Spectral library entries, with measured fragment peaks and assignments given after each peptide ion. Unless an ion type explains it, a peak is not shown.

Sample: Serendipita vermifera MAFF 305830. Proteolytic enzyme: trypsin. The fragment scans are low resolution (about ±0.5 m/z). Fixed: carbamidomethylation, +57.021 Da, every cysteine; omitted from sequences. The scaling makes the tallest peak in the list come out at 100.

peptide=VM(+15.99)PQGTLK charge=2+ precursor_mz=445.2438
147.23 3 y1
247.21 20 b2
260.39 11 y2
418.52 4 y4
472.38 1 b4
643.52 100 y6
644.53 21 y6 13C
790.46 3 y7
Posterior probability: 95%

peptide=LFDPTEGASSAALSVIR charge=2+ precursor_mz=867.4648
261.31 27 b2
376.27 29 b3
474.33 55 y4
556.30 18 b5-H2O
587.24 20 y5
658.32 80 y6
679.83 68 y14(2+)
737.67 53 y15(2+)
810.80 43 y16(2+)
903.57 72 y9
1031.53 100 y11
1076.43 33 b11
1077.58 24 b11 13C
1147.28 27 b12
1160.66 34 y12
1161.80 22 y12 13C
1260.50 38 b13
1358.89 27 y14
Posterior probability: 99%